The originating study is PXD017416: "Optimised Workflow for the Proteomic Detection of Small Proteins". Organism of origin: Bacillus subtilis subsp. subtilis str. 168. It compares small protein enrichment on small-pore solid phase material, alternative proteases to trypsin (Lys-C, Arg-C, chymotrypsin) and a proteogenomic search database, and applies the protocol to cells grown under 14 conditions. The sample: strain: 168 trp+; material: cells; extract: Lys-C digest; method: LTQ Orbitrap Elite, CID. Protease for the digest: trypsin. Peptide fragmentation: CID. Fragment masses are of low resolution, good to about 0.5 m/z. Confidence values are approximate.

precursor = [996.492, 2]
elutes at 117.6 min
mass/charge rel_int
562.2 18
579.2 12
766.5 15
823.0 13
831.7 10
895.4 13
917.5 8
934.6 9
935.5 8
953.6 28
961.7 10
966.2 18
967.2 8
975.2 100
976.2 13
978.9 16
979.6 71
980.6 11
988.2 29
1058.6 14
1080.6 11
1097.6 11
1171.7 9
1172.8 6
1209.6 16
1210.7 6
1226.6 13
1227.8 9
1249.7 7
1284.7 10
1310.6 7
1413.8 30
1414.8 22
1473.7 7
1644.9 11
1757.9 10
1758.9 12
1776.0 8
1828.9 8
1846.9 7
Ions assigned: y(7) at 766.5; y(8) +E at 895.4; y(9) +Y at 1058.6; y(10) +L at 1171.7; y(11) +I at 1284.7; y(12) +E at 1413.8; b(4) at 579.2; b(7) +EIL at 934.6; b(8) +Y at 1097.6; b(9) +E at 1226.6; b(13)++ at 831.7; y(15)-NH3 at 1776.0; b(4)-NH3 at 562.2; b(7)-NH3 at 917.5; b(8)-NH3 at 1080.6; b(9)-NH3 at 1209.6; b(10)-NH3 at 1310.6; b(11)-NH3 at 1473.7; b(14)-NH3 at 1757.9; b(15)-NH3 at 1828.9; y(10) isotope at 1172.8; b(9)-NH3 isotope at 1210.7; b(9) isotope at 1227.8; y(12) isotope at 1414.8; b(14)-NH3 isotope at 1758.9
ID: (carb)-RTYDEILYETYNGIAK
Reliability: tentative, 40%
Observed mass: 1990.969 Da